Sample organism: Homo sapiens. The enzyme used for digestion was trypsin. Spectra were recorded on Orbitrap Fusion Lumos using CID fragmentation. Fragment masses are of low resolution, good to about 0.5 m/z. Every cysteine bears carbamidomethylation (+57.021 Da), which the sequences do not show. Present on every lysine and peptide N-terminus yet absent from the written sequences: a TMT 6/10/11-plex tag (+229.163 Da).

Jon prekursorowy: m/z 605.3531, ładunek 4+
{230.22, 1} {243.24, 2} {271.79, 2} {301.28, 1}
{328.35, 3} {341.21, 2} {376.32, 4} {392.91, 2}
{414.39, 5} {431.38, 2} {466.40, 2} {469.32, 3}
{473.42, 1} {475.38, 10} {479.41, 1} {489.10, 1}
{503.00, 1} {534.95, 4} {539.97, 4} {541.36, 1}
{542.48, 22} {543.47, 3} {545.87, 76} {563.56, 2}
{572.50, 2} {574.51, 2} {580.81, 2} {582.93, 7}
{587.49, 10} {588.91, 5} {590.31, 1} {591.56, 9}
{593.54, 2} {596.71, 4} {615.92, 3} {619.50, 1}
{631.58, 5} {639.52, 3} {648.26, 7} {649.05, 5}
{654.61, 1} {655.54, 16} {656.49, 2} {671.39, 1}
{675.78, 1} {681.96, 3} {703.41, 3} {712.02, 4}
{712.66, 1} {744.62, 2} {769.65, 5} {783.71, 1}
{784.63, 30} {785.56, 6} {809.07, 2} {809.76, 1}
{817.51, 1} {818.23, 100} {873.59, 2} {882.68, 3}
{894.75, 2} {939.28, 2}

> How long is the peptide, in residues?
It has 17 residues.

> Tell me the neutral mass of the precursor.
2417.383 Da; that is (m/z − 1.00728) times 4.

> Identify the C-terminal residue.
The residue is lysine (K).

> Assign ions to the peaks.
376.32 (y1 +K), 475.38 (y2 +V), 631.58 (y4 +GV), 534.95 (y7^2+ +HYH), 591.56 (y8^2+ +I), 712.02 (y10^2+ +QI), 769.65 (y11^2+ +D), 818.23 (y12^2+ +P), 545.87 (y12^3+), 882.68 (y13^2+ +E), 414.39 (b2 +AI), 542.48 (b3 +Q), 655.54 (b4 +L), 784.63 (b5 +E), 873.59 (y13-H2O^2+), 543.47 (b3 isotope), 656.49 (b4 isotope), 785.56 (b5 isotope)

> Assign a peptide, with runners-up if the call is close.
1. AIQLEPDQIIHYHGVVK (confidence 99%)

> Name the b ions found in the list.
b2, b3, b4 and b5.

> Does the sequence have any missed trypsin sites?
Missed sites: 0.

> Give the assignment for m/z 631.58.
The ion y4 gives the peak at m/z 631.58; it corresponds to the last 4 residues (GVVK), charge 1+.